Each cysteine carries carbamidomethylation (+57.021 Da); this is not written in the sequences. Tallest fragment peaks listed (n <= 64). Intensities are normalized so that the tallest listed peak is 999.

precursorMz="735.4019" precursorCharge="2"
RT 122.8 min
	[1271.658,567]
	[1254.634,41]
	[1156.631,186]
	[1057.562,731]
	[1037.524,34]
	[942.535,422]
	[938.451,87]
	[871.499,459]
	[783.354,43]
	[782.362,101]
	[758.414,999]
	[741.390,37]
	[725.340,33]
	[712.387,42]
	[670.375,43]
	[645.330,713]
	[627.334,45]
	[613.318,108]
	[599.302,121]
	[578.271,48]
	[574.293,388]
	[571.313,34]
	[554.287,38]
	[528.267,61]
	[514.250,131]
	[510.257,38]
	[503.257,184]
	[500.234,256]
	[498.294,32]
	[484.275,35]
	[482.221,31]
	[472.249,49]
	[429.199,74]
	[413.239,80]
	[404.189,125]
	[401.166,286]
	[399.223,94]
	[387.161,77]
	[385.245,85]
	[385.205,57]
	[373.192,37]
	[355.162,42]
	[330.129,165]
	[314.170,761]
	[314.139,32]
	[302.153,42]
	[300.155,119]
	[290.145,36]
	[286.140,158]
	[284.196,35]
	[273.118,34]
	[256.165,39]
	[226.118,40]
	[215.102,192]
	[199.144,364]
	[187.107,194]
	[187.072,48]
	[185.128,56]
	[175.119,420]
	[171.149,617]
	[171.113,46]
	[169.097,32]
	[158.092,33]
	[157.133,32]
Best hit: VVDVDAILAAVNDR
Certainty: 0.99
PTMs: none; Calculated monoisotopic mass: 1468.7886 Da; Mass error: +0.5 ppm; Explained intensity: 87%; Cleavages seen: 12 of 13; Precursor neutral mass: 1468.789 Da; Stretches of unproven order: none
Assignments: 758.414 y7, 314.170 b3, 1057.562 y10, 645.330 y6, 171.149 a2, 1271.658 y12, 871.499 y8, 942.535 y9, 175.119 y1, 574.293 y5, 199.144 b2, 401.166 int DVDA, 187.107 int VD-28, 215.102 int VD, 1156.631 y11, 503.257 y4, 330.129 int DVD, 286.140 int VDA, 404.189 y3, 599.302 b6, 300.155 int DAI, 399.223 int VDAI, 385.245 a4, 413.239 b4, 387.161 y3-17, 429.199 int VDVD, 528.267 b5, 185.128 int AI, 187.072 int DA, 171.113 int AV, 627.334 y12-18^2, 712.387 b7, 1254.634 y12-17, 256.165 int LAA, 510.257 b5-18, 741.390 y7-17, 290.145 y2, 273.118 y2-17, 158.092 y1-17, 157.133 int AI-28
Likely also present: GMLAVLPQEAGVVGVGFGSAGMR [z=3] - 302.153 b3, 373.192 b4, 578.271 y6, 725.340 y7, 782.362 y8, 938.451 y10, 1037.524 y11

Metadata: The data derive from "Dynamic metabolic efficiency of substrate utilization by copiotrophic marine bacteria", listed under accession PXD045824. The study covers Alteromonas macleodii and Ruegeria pomeroyi DSS-3. The sample: strain: DSS-3; material: cells; medium: acetate. Cleaved with trypsin. Spectra were acquired on Orbitrap Fusion.